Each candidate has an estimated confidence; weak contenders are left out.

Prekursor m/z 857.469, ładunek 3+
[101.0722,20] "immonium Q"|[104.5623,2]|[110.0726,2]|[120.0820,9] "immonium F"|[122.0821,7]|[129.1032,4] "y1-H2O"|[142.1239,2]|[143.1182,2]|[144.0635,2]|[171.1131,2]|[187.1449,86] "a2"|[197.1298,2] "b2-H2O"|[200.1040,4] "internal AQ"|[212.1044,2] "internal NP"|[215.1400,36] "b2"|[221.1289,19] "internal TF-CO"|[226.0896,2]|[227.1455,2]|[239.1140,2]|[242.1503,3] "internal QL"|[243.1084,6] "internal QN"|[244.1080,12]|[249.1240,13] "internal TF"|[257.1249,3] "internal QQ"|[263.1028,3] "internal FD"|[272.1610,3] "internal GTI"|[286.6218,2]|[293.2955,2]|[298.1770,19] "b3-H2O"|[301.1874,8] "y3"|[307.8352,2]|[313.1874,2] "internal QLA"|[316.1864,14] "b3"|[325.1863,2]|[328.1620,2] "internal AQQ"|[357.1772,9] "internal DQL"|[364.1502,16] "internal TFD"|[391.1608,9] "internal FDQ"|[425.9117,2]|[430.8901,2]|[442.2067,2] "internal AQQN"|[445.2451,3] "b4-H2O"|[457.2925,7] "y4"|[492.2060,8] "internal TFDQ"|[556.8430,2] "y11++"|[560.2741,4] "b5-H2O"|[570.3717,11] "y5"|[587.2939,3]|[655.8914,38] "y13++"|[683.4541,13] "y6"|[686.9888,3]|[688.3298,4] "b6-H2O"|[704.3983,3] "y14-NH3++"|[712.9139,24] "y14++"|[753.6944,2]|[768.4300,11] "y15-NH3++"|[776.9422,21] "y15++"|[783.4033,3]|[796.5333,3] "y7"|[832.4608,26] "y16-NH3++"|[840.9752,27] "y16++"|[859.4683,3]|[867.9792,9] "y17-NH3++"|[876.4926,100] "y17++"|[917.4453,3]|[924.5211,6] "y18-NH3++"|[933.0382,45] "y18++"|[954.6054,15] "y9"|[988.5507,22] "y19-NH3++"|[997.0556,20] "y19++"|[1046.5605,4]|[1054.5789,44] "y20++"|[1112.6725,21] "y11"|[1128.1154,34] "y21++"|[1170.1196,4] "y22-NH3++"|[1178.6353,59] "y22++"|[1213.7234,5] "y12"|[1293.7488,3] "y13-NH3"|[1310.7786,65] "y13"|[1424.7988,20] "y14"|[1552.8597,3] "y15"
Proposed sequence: TLTFDQLAQQNPTGTGTILLRGPK [high, 99%]
PTMs: none
Elemental formula: C113H188N32O36
Monoisotopic mass: 2569.3864 Da
Explained intensity: 94%
Cleavages seen: 18 of 23
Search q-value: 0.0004
Source protein: Large ribosomal subunit protein uL15/eL18 domain-containing protein (GSPATT00033257001, A0BXY7)
Species: Paramecium tetraurelia
Residues whose order the peaks leave open: T1-L2, G14-T15, G16-T17, G22-K24

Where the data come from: Sampled organism(s): Paramecium tetraurelia. Recorded for this sample: material: whole-cell extract; time: beginning of sexual cycle (meiosis); medium: WGP medium, then starved; extract: anti-FLAG immunoprecipitate. Proteolytic enzyme: trypsin. Instrument for these spectra: Q Exactive.